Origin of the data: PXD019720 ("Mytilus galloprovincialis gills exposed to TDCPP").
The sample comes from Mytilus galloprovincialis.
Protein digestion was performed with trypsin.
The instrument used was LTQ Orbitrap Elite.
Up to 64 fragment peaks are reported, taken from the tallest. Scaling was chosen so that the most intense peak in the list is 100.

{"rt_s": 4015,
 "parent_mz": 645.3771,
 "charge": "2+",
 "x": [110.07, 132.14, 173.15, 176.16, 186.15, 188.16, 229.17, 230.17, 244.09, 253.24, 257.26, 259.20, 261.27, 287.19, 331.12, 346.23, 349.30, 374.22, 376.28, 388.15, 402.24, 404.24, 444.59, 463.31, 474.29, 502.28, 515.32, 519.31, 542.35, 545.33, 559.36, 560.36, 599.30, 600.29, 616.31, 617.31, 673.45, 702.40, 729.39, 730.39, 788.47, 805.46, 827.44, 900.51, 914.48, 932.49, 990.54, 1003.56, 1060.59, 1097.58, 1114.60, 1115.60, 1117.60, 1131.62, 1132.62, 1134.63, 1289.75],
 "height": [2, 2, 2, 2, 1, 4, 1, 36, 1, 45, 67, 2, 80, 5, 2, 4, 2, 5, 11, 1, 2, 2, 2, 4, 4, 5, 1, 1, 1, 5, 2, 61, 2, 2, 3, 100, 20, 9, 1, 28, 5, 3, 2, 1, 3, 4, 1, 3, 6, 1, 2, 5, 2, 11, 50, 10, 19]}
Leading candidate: [TMT6plex]-GSQDIPSK[TMT6plex] [0.99]
Intensity explained: 51%
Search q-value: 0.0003
Neutral mass: 1288.740 Da
Stretches of unproven order: none
Assignments: [(617.31, "b4"), (560.36, "y3"), (230.17, "cleaved tag"), (730.39, "b5"), (673.45, "y4"), (1289.75, "precursor"), (376.28, "y1"), (702.40, "a5"), (374.22, "b2"), (788.47, "y5"), (287.19, "b1"), (502.28, "b3"), (474.29, "a3"), (463.31, "y2"), (346.23, "a2"), (914.48, "b7"), (1003.56, "y7"), (259.20, "a1"), (827.44, "b6"), (600.29, "b4-17"), (331.12, "SQD internal"), (599.30, "b4-18"), (244.09, "QD internal"), (542.35, "y3-18")]